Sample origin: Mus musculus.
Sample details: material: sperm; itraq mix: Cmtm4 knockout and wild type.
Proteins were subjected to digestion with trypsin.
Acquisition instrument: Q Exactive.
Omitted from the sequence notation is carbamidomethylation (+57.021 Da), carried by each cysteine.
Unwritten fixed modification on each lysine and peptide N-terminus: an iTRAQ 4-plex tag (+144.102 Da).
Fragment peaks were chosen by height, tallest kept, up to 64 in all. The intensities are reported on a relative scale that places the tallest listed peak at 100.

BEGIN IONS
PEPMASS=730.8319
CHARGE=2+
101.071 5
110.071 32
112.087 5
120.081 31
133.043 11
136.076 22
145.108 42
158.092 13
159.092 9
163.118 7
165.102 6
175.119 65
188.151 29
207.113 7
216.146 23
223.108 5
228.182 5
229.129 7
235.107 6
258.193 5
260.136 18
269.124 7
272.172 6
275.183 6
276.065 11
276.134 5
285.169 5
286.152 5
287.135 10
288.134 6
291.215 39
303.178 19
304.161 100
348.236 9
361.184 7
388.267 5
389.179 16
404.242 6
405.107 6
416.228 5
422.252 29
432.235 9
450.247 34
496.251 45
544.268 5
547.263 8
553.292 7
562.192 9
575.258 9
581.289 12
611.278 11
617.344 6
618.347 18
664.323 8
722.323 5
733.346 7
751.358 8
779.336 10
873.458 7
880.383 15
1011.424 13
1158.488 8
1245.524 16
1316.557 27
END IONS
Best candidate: ASFMTSICDER - 0.99
Mods: only the fixed ones
Elemental formula: C57[13C]3H97N16[15N]O21S2
Calculated monoisotopic mass: 1459.6557 Da
Precursor mass error: -4.4 ppm
Backbone bonds with an ion: 7 of 10
Protein: ATP-citrate synthase (Acly, Q91V92)
Protein's organism: Mus musculus
Neutral mass: 1459.649 Da
Specificity: one end was not made by the enzyme
Residues whose order the peaks leave open: S6-D9
Annotated peaks:
- 175.119: y1
- 304.161: y2
- 779.336: y6
- 880.383: y7
- 1011.424: y8
- 1158.488: y9
- 1245.524: y10
- 216.146: b1
- 303.178: b2
- 450.247: b3
- 581.289: b4
- 158.092: y1-17
- 286.152: y2-18
- 287.135: y2-17
- 562.192: y4-17
- 285.169: b2-18
- 432.235: b3-18
- 664.323: b5-18
- 751.358: b6-18
- 188.151: a1
- 275.183: a2
- 422.252: a3
- 553.292: a4
- 722.323: prec-17^2+
- 207.113: internal SF-28
- 235.107: internal SF
- 276.065: internal CD
- 405.107: internal CDE
- 112.087: imm. R-17
- 120.081: imm. F
- 133.043: imm. C(cam)
- 145.108: intact tag